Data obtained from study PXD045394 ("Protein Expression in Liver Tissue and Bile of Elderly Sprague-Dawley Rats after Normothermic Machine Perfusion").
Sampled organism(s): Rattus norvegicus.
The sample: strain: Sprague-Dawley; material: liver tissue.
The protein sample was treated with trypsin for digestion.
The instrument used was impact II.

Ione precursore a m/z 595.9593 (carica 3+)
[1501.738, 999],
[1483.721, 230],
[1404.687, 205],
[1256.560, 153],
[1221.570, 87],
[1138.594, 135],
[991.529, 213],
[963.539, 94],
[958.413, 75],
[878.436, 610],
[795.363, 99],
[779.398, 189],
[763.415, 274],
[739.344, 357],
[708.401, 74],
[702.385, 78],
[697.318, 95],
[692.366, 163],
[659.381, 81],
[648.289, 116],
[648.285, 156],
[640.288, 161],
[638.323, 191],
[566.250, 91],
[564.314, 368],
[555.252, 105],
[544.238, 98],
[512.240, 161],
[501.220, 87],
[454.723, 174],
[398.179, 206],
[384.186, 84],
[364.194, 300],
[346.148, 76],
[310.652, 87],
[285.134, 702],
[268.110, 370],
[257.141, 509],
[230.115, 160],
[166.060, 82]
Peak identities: y5 at 564.314, y6 at 692.366, y7 at 763.415, y8 at 878.436, y9 at 991.529, y10 at 1138.594, y11++ at 638.323, y12 at 1404.687, y13 at 1501.738, b2 at 285.134, b5 at 648.289, b6 at 795.363, b6++ at 398.179, b7++ at 454.723, b8++ at 512.240, b11++ at 640.288, b12++ at 697.318, y13-H2O at 1483.721, a2 at 257.141, int HPEH at 501.220, int PEHFLD at 739.344
Interpretation: FHPEHFLDAQGNFVK - 99%
Modified residues: none
Formula: C84H116N22O22
Share of listed intensity explained: 71%
Residues whose order the peaks leave open: F1-H2, F13-K15